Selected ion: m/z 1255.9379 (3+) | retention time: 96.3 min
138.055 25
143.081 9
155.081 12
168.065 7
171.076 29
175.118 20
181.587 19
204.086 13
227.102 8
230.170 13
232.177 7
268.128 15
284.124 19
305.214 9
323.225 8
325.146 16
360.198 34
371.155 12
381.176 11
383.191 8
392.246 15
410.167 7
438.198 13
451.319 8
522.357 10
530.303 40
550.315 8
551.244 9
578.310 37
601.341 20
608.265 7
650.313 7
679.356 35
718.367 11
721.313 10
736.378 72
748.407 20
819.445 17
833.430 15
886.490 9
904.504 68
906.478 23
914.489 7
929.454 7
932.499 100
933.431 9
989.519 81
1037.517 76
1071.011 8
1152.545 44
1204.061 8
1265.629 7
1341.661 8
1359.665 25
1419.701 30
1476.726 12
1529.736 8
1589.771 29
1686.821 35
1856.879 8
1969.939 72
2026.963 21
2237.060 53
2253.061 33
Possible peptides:
1) (+304.21)-SGETGPVGP(+15.99)P(+15.99)GSP(+15.99)GP(+15.99)PGP(+15.99)P(+15.99)GPP(+15.99)GPGIDMSAFAGLGQR | 0.75
2) something unlisted | 0.25
Interpreted peaks:
m/z 932.50: b7
m/z 989.52: b8
m/z 1037.52: y10
m/z 736.38: b5
m/z 1969.94: y20
m/z 904.50: a7
m/z 2237.06: y23
m/z 1152.55: y11
m/z 530.30: y5
m/z 578.31: b3
m/z 679.36: b4
m/z 1686.82: y17
m/z 360.20: y3
m/z 1419.70: y14
m/z 1589.77: y16
m/z 171.08: internal GP(+15.99)
m/z 1359.67: b12
m/z 906.48: y9
m/z 2026.96: y21
m/z 748.41: y7
m/z 601.34: y6
m/z 175.12: y1
m/z 284.12: internal GP(+15.99)P(+15.99)
m/z 819.45: y8
m/z 392.25: b1
m/z 268.13: internal GP(+15.99)P
m/z 833.43: b6
m/z 438.20: internal P(+15.99)GP(+15.99)PG
m/z 371.16: internal P(+15.99)P(+15.99)GS
m/z 1476.73: y15
m/z 155.08: internal GP
m/z 381.18: internal P(+15.99)GP(+15.99)P
m/z 718.37: b5-H2O
m/z 551.24: internal P(+15.99)GP(+15.99)PGP(+15.99)
m/z 143.08: internal GP(+15.99)-CO
m/z 305.21: cleaved tag
m/z 1204.06: y25 2+
m/z 1529.74: b14
m/z 227.10: internal P(+15.99)P(+15.99)
m/z 383.19: internal VGP(+15.99)P(+15.99)
m/z 550.32: a3
m/z 1856.88: y19
m/z 1341.66: b12-H2O
m/z 1265.63: y12
m/z 914.49: b7-H2O

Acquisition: Source organism: Mus musculus. Recorded for this sample: material: chondrocytes; extract: total protein (unenriched); fraction: 01. Digestion: trypsin. Measurements were performed with Orbitrap Fusion Lumos as the instrument.